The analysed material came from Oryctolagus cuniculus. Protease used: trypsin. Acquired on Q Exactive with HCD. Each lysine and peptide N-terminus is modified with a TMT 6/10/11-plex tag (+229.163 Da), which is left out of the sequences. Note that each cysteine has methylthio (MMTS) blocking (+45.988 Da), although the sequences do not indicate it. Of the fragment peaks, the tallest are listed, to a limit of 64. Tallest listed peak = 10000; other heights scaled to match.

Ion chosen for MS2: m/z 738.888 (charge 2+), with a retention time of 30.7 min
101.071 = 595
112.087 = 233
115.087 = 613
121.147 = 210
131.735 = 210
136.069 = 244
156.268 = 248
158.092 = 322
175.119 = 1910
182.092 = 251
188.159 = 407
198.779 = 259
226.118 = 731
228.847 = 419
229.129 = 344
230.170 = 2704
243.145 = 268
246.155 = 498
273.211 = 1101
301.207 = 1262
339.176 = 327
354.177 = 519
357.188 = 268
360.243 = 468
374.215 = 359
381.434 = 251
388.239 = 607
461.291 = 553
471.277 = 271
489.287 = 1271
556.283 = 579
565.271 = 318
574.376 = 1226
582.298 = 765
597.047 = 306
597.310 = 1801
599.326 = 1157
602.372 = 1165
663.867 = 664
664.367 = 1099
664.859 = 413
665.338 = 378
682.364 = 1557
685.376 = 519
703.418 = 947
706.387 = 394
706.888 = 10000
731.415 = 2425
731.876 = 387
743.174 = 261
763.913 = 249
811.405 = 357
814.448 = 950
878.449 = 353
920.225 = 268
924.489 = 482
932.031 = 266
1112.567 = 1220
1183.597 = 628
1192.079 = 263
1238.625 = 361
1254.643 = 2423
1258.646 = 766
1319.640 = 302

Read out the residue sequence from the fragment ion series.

The precursor appears at m/z 738.888 with charge 2+; its neutral mass is 1475.761 Da.

y series, read from the C-terminus, beginning at water plus a proton (19.018):
y1 175.119: +156.101 = R
y2 246.155: +71.036 = A
y3 374.215: +128.060 = Q
y5 599.326: +225.111 = tentatively P + Q, order unknown
Delta mass, final y ion to intact peptide (MH+): 877.44 = a stretch of undetermined residues

b ladder, read from the N-terminal end, beginning with a proton (1.007):
b1 301.207: +300.200 = A with the terminal +229.16
b2 388.239: +87.032 = S
b3 489.287: +101.048 = T
b4 602.372: +113.085 = L/I
b5 731.415: +129.043 = E
b6 878.449: +147.034 = M(+15.99)

Reading, N- to C-terminus: ASTLEM[+15.9949]{225.111}QAR (unresolved stretches are given as masses). Any L could be I.

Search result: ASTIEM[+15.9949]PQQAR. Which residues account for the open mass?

225.111 Da is PQ, whose residues add up to 225.111.
Total: 1475.761 Da calculated, 1475.761 Da from the precursor.

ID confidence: 99%
What each peak is:
* 175.119 = y1
* 246.155 = y2
* 374.215 = y3
* 599.326 = y5
* 301.207 = b1
* 388.239 = b2
* 489.287 = b3
* 602.372 = b4
* 731.415 = b5
* 878.449 = b6
* 158.092 = y1-NH3
* 229.129 = y2-NH3
* 357.188 = y3-NH3
* 582.298 = y5-NH3
* 682.364 = y6-CH4SO
* 811.405 = y7-CH4SO
* 924.489 = y8-CH4SO
* 1112.567 = y10-CH4SO
* 471.277 = b3-H2O
* 814.448 = b6-CH4SO
* 273.211 = a1
* 360.243 = a2
* 461.291 = a3
* 574.376 = a4
* 703.418 = a5
* 706.888 = prec-CH4SO^2
* 354.177 = PQQ internal
* 101.071 = Q immonium
* 112.087 = R-NH3 immonium
* 230.170 = cleaved tag